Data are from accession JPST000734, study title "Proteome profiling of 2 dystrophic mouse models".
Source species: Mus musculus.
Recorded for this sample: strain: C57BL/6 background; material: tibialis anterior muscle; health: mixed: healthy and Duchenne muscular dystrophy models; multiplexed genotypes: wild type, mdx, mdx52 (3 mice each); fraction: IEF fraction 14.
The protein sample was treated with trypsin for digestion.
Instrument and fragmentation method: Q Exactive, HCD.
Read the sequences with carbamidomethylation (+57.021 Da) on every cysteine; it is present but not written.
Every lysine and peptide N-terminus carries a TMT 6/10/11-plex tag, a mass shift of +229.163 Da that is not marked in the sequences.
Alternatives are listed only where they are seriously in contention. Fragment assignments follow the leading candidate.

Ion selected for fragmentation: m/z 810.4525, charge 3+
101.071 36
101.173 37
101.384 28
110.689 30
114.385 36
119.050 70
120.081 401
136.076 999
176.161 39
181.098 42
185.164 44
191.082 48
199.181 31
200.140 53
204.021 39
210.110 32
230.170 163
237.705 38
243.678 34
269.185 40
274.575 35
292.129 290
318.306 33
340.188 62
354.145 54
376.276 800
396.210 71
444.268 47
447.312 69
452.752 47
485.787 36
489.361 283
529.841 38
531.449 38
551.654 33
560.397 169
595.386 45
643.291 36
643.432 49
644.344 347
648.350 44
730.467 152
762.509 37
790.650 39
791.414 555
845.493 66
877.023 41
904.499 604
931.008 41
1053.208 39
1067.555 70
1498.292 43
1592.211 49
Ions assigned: imm Q = 101.071 | imm F = 120.081 | imm Y = 136.076 | whole tag = 230.170 | internal YQ = 292.129 | y1 = 376.276 | b2 = 444.268 | y2 = 489.361 | y3 = 560.397 | y4-64 = 643.432 | b4 = 644.344 | y5-64 = 730.467 | b5 = 791.414 | y6-64 = 845.493 | b6 = 904.499 | b7 = 1067.555
Best candidate: DVAEFLYQVLIDSM(ox)ALK
Certainty: confident, 99%
Modifications: oxidation on M14
Chemical formula: C106[13C]8H183N21[15N]2O32S
Mass error: +1.1 ppm
Organism: Mus musculus
Measured neutral mass: 2428.336 Da
Stretches of unproven order: D1-V2, A3-E4, Q8-M14